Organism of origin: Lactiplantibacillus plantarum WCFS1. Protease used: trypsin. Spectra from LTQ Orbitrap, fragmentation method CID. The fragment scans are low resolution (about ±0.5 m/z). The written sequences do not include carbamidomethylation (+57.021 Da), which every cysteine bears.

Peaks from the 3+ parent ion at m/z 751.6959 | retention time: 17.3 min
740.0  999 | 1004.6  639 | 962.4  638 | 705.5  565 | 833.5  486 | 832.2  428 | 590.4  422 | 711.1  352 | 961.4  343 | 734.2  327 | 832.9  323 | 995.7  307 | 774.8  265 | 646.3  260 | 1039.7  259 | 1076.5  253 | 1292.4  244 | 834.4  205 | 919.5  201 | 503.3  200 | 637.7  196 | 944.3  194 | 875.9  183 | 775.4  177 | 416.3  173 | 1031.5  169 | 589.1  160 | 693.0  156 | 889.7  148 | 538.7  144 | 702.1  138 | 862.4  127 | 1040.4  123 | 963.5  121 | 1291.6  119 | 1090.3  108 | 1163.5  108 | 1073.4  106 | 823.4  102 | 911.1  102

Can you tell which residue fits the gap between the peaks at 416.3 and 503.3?
That is a gap of 87.0, so it matches serine (S) (residue mass 87.0).

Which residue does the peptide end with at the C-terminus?
Arginine, written R.

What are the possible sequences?
YALKGNQSVDSQEQDSSGLAR - 0.99

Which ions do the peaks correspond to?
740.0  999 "y14(2+)" | 1004.6  639 "b19(2+)" | 962.4  638 "y9" | 705.5  565 "y7" | 833.5  486 "y8" | 832.2  428 "b15(2+)" | 590.4  422 "y6" | 711.1  352 "b13(2+)" | 961.4  343 "b9" | 734.2  327 "unassigned" | 832.9  323 "unassigned" | 995.7  307 "b19-18(2+)" | 774.8  265 "b14(2+)" | 646.3  260 "b12(2+)" | 1039.7  259 "unassigned" | 1076.5  253 "b10" | 1292.4  244 "unassigned" | 834.4  205 "y8 13C" | 919.5  201 "b17(2+)" | 503.3  200 "y5" | 637.7  196 "unassigned" | 944.3  194 "unassigned" | 875.9  183 "b16(2+)" | 775.4  177 "b7" | 416.3  173 "y4" | 1031.5  169 "unassigned" | 589.1  160 "y11(2+)" | 693.0  156 "unassigned" | 889.7  148 "y17(2+)" | 538.7  144 "b10(2+)" | 702.1  138 "b13-18(2+)" | 862.4  127 "b8" | 1040.4  123 "b20(2+)" | 963.5  121 "y9 13C" | 1291.6  119 "b12" | 1090.3  108 "unassigned" | 1163.5  108 "b11" | 1073.4  106 "unassigned" | 823.4  102 "b15-18(2+)" | 911.1  102 "unassigned"

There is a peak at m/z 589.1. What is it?
The annotation at m/z 589.1 is y11(2+), which stands for the last 11 residues (SQEQDSSGLAR), charge 2+.